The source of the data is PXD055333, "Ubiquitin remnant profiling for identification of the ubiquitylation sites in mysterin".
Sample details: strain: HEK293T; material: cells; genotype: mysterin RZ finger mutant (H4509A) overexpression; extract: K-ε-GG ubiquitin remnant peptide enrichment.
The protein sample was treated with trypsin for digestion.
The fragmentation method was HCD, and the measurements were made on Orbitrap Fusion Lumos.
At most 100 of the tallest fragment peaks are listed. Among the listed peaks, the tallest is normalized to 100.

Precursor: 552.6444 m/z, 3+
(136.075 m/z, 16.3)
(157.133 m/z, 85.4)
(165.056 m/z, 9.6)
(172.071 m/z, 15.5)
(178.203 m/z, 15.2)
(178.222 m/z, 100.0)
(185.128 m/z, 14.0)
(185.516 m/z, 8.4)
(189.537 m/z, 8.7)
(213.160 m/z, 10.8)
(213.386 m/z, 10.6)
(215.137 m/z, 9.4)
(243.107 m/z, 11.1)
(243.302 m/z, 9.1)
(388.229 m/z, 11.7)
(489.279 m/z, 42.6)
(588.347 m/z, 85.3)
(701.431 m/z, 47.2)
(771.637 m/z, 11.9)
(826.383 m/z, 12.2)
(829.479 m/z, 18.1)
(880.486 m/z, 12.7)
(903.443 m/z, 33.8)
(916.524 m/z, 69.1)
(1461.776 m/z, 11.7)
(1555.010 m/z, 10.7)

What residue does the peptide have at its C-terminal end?
The residue is arginine (R).

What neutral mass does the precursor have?
1654.911 Da, the result of (m/z minus 1.00728) times 3.

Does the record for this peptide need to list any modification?
Yes. To report: a diglycine remnant of ubiquitin on K7.

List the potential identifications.
1) AIGNAAK[GG]SQIVTNVR (firm)

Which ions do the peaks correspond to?
157.13 is a2+ | 172.07 is int(GN) | 185.13 is b2+ | 213.16 is int(IV) | 243.11 is int(GNA) | 388.23 is y3+ | 489.28 is y4+ | 588.35 is y5+ | 701.43 is y6+ | 829.48 is y7+ | 916.52 is y8+

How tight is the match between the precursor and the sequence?
The computed m/z is 552.6444; the error is therefore -0.1 ppm.

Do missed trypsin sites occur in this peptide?
No missed cleavages.

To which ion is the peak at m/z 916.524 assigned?
You are looking at y8+ at m/z 916.524, which corresponds to the last 8 residues (SQIVTNVR), charge 1+.